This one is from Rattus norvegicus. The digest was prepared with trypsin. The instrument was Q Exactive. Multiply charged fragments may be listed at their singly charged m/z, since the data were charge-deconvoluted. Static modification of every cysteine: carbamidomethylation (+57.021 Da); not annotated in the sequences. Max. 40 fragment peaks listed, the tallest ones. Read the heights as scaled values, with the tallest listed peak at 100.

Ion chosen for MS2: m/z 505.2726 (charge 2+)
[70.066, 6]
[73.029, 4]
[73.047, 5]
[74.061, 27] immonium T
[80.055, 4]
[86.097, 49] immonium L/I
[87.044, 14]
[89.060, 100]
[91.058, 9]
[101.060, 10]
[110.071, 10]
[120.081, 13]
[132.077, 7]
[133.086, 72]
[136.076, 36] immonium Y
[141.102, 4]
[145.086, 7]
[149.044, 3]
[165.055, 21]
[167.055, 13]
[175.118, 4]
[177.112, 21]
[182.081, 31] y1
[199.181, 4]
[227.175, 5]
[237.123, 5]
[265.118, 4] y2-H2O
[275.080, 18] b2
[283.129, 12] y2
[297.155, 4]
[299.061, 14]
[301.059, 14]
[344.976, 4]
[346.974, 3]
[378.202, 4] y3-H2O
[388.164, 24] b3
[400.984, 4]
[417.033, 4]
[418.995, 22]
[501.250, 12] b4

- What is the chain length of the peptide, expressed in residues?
  Residues: 8.

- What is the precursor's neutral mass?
  1008.531 Da, which is the difference m/z − 1.00728 multiplied by 2.

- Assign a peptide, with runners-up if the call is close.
  NCLLLLTY
Chance of being right: 98%

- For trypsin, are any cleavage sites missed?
  Count: 0.

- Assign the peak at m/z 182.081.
  The m/z 182.081 peak is y1, meaning the last residue (Y), charge 1+.

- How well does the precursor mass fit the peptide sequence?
  The calculated m/z comes out at 505.2730, for an error of -0.7 ppm.